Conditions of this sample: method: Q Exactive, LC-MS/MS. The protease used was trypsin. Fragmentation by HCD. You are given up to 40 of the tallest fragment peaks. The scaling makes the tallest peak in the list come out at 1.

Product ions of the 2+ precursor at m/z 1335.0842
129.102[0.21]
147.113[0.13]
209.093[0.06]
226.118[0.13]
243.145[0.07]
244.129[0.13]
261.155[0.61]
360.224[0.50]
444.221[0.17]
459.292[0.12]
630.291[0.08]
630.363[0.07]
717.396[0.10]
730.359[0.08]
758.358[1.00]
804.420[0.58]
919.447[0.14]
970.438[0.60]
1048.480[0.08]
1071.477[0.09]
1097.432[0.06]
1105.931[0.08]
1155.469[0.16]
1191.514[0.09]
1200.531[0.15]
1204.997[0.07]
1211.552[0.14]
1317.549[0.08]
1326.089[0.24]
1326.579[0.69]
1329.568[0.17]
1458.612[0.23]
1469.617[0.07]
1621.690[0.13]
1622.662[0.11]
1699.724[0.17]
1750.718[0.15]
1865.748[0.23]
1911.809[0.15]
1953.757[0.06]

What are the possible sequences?
ASERWQPDTEEEYEDSSGNVVNK, secure

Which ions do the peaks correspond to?
129.102	y1-H2O
147.113	y1
226.118	internal QP
243.145	y2-H2O
244.129	y2-NH3
261.155	y2
360.224	y3
444.221	b4
459.292	y4
630.291	b5
630.363	y6
717.396	y7
730.359	a6
758.358	b6
804.420	y8
919.447	y9
970.438	b8
1048.480	y10
1071.477	b9
1097.432	b19-NH3 2+
1105.931	b19 2+
1155.469	b20 2+
1191.514	y20 2+
1200.531	b10
1204.997	b21 2+
1211.552	y11
1326.089	precursor-H2O 2+
1326.579	precursor-NH3 2+
1329.568	b11
1458.612	b12
1621.690	b13
1699.724	y15
1750.718	b14
1865.748	b15
1911.809	y17

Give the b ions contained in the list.
b4, b5, b6, b8, b9, b10, b11, b12, b13, b14, b15, b19, b20 and b21.

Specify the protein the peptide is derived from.
Splicing factor 3A subunit 3 (SF3A3, Q12874), residues 467 to 489.

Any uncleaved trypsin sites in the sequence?
Yes: after R4 (1 in all).

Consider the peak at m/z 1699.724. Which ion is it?
That's y15 at m/z 1699.724, in other words the last 15 residues (TEEEYEDSSGNVVNK), charge 1+.